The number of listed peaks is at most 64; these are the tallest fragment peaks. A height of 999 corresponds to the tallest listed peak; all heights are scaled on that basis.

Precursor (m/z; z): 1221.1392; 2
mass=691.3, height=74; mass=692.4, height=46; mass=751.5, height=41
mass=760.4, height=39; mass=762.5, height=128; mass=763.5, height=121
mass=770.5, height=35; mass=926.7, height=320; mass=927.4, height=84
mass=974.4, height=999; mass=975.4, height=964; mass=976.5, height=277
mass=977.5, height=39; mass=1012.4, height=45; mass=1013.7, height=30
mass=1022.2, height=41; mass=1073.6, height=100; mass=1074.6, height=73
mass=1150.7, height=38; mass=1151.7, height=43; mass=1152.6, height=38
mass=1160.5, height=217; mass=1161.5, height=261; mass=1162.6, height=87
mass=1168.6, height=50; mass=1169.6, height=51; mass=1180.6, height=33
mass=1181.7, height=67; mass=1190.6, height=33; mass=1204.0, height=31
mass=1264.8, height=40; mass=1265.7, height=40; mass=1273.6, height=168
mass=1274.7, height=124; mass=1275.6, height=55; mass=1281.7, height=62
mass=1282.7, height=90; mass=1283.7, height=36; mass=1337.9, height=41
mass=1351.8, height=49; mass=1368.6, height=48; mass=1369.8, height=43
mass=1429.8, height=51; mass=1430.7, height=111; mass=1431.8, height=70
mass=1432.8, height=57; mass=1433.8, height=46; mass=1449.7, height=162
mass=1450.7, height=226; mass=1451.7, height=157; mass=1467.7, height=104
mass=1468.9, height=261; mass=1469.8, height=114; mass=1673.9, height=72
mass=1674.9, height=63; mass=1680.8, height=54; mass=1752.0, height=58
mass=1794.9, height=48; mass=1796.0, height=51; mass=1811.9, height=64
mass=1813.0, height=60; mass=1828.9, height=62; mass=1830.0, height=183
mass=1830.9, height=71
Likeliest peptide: LETGLVGVNEGVISVPDAPFGGWK (confidence 90%)
Chemical formula: C112H173N27O34
Calculated mass: 2440.2638 Da
Backbone bonds with an ion: 8 of 23
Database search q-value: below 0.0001
Ions assigned:
| m/z | ion |
|---|---|
| 691.3 | y6 |
| 762.5 | y7 |
| 974.4 | y9 |
| 1073.6 | y10 |
| 1160.5 | y11 |
| 1273.6 | y12 |
| 1429.8 | y14 |
| 1828.9 | y18 |
| 1012.4 | b10 |
| 1168.6 | b12 |
| 1281.7 | b13 |
| 1368.6 | b14 |
| 1467.7 | b15 |
| 1811.9 | y18-NH3 |
| 751.5 | b8-H2O |
| 1150.7 | b12-H2O |
| 1151.7 | b12-NH3 |
| 1264.8 | b13-NH3 |
| 1351.8 | b14-NH3 |
| 1449.7 | b15-H2O |
| 1450.7 | b15-NH3 |
| 1830.0 | b19-H2O |
| 1074.6 | y10 M+1 |
| 1152.6 | b12-NH3 M+1 |
| 1265.7 | b13-NH3 M+1 |
| 1274.7 | y12 M+1 |
| 1369.8 | b14 M+1 |
| 1451.7 | b15-NH3 M+1 |
| 1813.0 | y18-NH3 M+1 |

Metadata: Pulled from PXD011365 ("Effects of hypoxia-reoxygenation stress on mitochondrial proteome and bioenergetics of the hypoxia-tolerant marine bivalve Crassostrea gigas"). Sample: Magallana gigas. Sample details: material: gill mitochondria; extract: phosphoprotein-enriched mitochondrial proteins. The sample was digested using trypsin. Fragments were measured at unit resolution, so match them within 0.5 m/z.